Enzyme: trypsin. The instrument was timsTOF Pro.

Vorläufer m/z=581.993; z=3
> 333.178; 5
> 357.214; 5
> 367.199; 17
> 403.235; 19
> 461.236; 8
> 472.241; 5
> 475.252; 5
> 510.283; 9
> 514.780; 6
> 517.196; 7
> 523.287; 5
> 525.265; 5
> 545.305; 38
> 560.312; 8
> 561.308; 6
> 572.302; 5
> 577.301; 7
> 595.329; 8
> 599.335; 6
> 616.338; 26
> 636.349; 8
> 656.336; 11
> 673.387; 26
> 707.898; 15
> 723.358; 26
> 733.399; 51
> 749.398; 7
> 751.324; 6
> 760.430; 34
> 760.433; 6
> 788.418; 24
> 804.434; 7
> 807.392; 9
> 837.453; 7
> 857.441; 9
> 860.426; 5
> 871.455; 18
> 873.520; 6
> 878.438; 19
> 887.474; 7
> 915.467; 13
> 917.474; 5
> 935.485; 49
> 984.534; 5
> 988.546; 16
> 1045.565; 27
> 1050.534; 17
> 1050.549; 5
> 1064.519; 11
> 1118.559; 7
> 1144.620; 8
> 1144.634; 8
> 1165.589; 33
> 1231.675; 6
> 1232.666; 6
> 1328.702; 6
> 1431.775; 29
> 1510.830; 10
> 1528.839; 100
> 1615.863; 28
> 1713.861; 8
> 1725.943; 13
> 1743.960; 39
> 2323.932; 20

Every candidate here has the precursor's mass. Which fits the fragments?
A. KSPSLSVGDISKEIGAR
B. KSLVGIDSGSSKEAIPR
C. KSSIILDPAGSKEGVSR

Pick A, KSPSLSVGDISKEIGAR. How many b and y ions does each candidate match? 15 for A, 3 for B and 4 for C.

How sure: very high
Peak labels:
545.305: y5
760.430: y7
873.520: y8
988.546: y9
1045.565: y10
523.287: y10²⁺
1144.634: y11
1231.675: y12
616.338: y12²⁺
1431.775: y14
1528.839: y15
510.283: y15³⁺
1615.863: y16
871.455: b9
984.534: b10
1328.702: b13
514.780: y10-NH3²⁺
1510.830: y15-H2O
656.336: b13-NH3²⁺
1743.960: precursor
357.214: internal LSVG